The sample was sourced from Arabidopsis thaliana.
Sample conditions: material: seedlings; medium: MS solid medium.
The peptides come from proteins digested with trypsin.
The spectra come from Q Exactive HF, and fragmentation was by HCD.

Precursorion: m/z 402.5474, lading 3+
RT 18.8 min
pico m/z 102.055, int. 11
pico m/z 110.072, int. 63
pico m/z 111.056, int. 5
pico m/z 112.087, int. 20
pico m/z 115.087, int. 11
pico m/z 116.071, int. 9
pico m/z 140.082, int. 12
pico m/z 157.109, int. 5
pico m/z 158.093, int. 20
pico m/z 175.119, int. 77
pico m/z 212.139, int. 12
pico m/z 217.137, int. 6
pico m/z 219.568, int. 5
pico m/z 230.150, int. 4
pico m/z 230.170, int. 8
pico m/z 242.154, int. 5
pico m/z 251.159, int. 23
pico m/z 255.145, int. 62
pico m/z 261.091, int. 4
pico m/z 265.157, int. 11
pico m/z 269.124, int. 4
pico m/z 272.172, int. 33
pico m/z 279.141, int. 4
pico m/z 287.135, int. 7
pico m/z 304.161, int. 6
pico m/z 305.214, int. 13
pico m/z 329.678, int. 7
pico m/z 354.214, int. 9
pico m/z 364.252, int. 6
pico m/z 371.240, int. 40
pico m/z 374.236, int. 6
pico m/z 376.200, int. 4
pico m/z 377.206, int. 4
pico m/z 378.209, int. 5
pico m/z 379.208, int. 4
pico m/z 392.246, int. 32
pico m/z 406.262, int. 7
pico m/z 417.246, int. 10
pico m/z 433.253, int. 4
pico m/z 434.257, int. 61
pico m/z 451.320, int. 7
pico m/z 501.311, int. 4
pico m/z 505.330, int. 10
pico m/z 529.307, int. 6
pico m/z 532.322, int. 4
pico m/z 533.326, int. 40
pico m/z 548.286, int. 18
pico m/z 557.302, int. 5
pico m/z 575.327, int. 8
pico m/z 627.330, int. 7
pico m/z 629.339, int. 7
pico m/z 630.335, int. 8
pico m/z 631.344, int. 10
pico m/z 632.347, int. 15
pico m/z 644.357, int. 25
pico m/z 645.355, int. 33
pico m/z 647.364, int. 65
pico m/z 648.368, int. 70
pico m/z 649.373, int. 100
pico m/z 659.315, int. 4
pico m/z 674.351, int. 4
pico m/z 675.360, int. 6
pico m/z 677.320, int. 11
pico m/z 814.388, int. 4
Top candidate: (+304.21)-SHEMIER [near certain]
Calculated monoisotopic mass: 1204.6195 Da | Precursor error: +0.7 ppm | Bond coverage: 6 of 6 | Source protein: Zinc-finger homeodomain protein 5 (ZHD5, Q9FRL5) | Location: 5-11 | Taxon: Arabidopsis thaliana | Neutral mass: 1204.620 Da | Order taken from the database: none
Assignments:
pico m/z 102.055, int. 11 <immonium E>
pico m/z 110.072, int. 63 <immonium H>
pico m/z 111.056, int. 5 <unknown>
pico m/z 112.087, int. 20 <immonium R-NH3>
pico m/z 115.087, int. 11 <unknown>
pico m/z 116.071, int. 9 <unknown>
pico m/z 140.082, int. 12 <unknown>
pico m/z 157.109, int. 5 <y1-H2O>
pico m/z 158.093, int. 20 <y1-NH3>
pico m/z 175.119, int. 77 <y1>
pico m/z 212.139, int. 12 <unknown>
pico m/z 217.137, int. 6 <unknown>
pico m/z 219.568, int. 5 <unknown>
pico m/z 230.150, int. 4 <unknown>
pico m/z 230.170, int. 8 <unknown>
pico m/z 242.154, int. 5 <unknown>
pico m/z 251.159, int. 23 <unknown>
pico m/z 255.145, int. 62 <unknown>
pico m/z 261.091, int. 4 <unknown>
pico m/z 265.157, int. 11 <b2++>
pico m/z 269.124, int. 4 <unknown>
pico m/z 272.172, int. 33 <unknown>
pico m/z 279.141, int. 4 <unknown>
pico m/z 287.135, int. 7 <y2-NH3>
pico m/z 304.161, int. 6 <y2>
pico m/z 305.214, int. 13 <intact tag>
pico m/z 329.678, int. 7 <b3++>
pico m/z 354.214, int. 9 <unknown>
pico m/z 364.252, int. 6 <a1>
pico m/z 371.240, int. 40 <unknown>
pico m/z 374.236, int. 6 <unknown>
pico m/z 376.200, int. 4 <unknown>
pico m/z 377.206, int. 4 <unknown>
pico m/z 378.209, int. 5 <unknown>
pico m/z 379.208, int. 4 <unknown>
pico m/z 392.246, int. 32 <b1>
pico m/z 406.262, int. 7 <unknown>
pico m/z 417.246, int. 10 <y3>
pico m/z 433.253, int. 4 <unknown>
pico m/z 434.257, int. 61 <unknown>
pico m/z 451.320, int. 7 <unknown>
pico m/z 501.311, int. 4 <a2>
pico m/z 505.330, int. 10 <unknown>
pico m/z 529.307, int. 6 <b2>
pico m/z 532.322, int. 4 <unknown>
pico m/z 533.326, int. 40 <unknown>
pico m/z 548.286, int. 18 <y4>
pico m/z 557.302, int. 5 <unknown>
pico m/z 575.327, int. 8 <unknown>
pico m/z 627.330, int. 7 <unknown>
pico m/z 629.339, int. 7 <unknown>
pico m/z 630.335, int. 8 <unknown>
pico m/z 631.344, int. 10 <unknown>
pico m/z 632.347, int. 15 <unknown>
pico m/z 644.357, int. 25 <unknown>
pico m/z 645.355, int. 33 <unknown>
pico m/z 647.364, int. 65 <unknown>
pico m/z 648.368, int. 70 <unknown>
pico m/z 649.373, int. 100 <unknown>
pico m/z 659.315, int. 4 <y5-H2O>
pico m/z 674.351, int. 4 <unknown>
pico m/z 675.360, int. 6 <unknown>
pico m/z 677.320, int. 11 <unknown>
pico m/z 814.388, int. 4 <y6>